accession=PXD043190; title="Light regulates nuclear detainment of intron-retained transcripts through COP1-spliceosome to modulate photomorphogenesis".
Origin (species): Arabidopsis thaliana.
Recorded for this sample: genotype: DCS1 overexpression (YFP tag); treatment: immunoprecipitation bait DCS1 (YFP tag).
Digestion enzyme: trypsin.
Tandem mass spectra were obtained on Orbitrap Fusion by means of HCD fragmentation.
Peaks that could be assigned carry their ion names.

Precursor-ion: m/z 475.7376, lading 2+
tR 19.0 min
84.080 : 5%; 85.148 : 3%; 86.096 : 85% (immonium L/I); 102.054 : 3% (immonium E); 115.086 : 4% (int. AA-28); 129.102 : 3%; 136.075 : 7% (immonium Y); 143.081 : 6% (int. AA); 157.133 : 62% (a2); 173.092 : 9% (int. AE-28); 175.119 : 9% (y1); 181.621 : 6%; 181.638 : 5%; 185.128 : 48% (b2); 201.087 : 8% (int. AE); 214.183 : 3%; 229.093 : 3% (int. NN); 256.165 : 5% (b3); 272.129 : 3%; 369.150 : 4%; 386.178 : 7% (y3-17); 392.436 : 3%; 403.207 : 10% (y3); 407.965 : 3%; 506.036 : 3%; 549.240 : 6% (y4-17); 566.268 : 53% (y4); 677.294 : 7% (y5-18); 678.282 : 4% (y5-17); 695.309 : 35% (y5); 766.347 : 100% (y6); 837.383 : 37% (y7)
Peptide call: LAAEYNNR, 0.99
Modified residues: none | Chemical formula: C40H63N13O14 | Precursor error: -1.2 ppm | Residues whose order the peaks leave open: none